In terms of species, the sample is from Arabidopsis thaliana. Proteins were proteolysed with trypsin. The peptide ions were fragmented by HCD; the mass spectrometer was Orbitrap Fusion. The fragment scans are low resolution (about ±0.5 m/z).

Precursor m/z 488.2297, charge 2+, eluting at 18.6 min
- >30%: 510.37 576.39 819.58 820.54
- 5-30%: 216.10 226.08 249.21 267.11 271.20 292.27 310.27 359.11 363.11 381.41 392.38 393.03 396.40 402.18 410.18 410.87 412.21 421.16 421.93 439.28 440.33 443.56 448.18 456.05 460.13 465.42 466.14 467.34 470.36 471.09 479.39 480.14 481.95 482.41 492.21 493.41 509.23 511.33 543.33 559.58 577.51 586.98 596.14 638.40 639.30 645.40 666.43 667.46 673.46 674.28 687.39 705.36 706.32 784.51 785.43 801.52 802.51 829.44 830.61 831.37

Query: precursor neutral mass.
Take the m/z, subtract 1.00728, multiply what remains by 2, and you get 974.445 Da.

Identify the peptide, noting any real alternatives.
GVNEHEYK (confidence 0.99)

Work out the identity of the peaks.
* 271.20 = b3
* 292.27 = y2-18
* 310.27 = y2
* 439.28 = y3
* 479.39 = prec-18^2
* 576.39 = y4
* 577.51 = y4 iso1
* 638.40 = a6
* 666.43 = b6
* 667.46 = b6 iso1
* 687.39 = y5-18
* 705.36 = y5
* 706.32 = y5 iso1
* 819.58 = y6
* 820.54 = y6 iso1
* 829.44 = b7